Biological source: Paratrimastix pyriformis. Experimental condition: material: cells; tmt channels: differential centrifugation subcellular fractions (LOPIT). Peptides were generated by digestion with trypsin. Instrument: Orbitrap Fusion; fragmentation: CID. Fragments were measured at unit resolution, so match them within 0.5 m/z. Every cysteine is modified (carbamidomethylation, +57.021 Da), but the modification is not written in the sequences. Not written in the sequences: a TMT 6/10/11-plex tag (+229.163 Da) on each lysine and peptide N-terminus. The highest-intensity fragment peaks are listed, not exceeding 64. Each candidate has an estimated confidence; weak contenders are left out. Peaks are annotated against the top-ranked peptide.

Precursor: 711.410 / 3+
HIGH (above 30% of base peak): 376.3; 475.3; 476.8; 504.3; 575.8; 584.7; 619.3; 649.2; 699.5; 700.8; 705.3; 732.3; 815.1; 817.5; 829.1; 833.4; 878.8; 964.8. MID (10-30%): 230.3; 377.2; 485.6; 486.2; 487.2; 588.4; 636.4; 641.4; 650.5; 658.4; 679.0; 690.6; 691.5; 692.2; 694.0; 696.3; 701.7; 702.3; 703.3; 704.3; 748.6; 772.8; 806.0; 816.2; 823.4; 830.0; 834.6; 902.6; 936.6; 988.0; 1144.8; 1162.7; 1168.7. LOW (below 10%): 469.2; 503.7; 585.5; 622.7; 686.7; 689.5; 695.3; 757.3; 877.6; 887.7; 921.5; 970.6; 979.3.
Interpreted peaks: [(376.3, "y1"), (377.2, "y1 M+1"), (486.2, "y2-H2O or y6++"), (504.3, "y2"), (584.7, "y8++"), (619.3, "y3"), (641.4, "b9-H2O++"), (650.5, "b9++"), (658.4, "y9++"), (700.8, "b10++"), (704.3, "b4"), (705.3, "prec-H2O+++"), (732.3, "y4"), (748.6, "b11-H2O++"), (757.3, "b11++"), (806.0, "b12-H2O++"), (815.1, "b12++"), (817.5, "b5"), (829.1, "y12++"), (833.4, "y5"), (834.6, "y5 M+1"), (878.8, "b13++"), (902.6, "y13++"), (936.6, "a6"), (970.6, "y6"), (1162.7, "b8"), (1168.7, "y8")]
Likeliest peptide: VFVELFPTHTLDQK
Confidence in the match: almost certain, 99%
Molecular formula: C95[13C]8H160N20[15N]2O26 | Calculated monoisotopic mass: 2131.2083 Da | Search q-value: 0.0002 | Organism: Paratrimastix pyriformis | Order taken from the database: V3-E4, P7-T8